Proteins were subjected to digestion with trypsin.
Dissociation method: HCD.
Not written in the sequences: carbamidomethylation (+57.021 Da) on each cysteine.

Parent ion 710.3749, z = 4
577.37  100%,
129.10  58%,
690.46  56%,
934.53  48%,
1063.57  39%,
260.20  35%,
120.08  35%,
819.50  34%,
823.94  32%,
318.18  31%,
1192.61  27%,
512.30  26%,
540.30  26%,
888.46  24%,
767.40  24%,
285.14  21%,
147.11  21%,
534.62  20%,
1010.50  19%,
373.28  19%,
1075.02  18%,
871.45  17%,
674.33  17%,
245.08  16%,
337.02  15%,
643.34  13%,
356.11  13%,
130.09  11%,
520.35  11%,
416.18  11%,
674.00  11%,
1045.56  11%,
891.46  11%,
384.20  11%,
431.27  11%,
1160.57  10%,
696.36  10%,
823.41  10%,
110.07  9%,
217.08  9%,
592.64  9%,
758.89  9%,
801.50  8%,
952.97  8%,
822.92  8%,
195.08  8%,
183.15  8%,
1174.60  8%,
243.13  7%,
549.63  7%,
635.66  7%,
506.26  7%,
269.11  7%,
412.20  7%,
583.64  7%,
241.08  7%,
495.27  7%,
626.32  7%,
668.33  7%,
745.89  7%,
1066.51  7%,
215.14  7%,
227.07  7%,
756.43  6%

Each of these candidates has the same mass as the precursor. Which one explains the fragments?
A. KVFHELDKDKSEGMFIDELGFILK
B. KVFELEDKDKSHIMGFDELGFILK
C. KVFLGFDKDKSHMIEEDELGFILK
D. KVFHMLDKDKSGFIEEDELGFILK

D

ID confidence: 0.99
Assigned peaks: 110.07 Imm-H, 120.08 Imm-F, 129.10 y1-H2O, 130.09 y1-NH3, 147.11 y1, 215.14 IE-CO internal, 217.08 ED-CO internal, 227.07 ED-H2O internal, 243.13 IE internal, 245.08 ED internal, 260.20 y2, 269.11 HM internal, 285.14 FH internal, 318.18 GFI internal, 373.28 y3, 384.20 VFH internal, 416.18 FHM internal, 431.27 LGFI internal, 495.27 b4-NH3, 512.30 b4, 520.35 y4, 549.63 b14^3, 577.37 y5, 592.64 b15^3, 626.32 b5-NH3, 635.66 b16^3, 643.34 b5, 674.00 b17^3, 674.33 b17^3 isotope, 690.46 y6, 756.43 b6, 758.89 b13-NH3^2, 767.40 b13^2, 819.50 y7, 823.94 b14^2, 871.45 b7, 888.46 b15^2, 934.53 y8, 952.97 b16^2, 1010.50 b17^2, 1045.56 y9-H2O, 1063.57 y9, 1066.51 b18-NH3^2, 1075.02 b18^2, 1174.60 y10-H2O, 1192.61 y10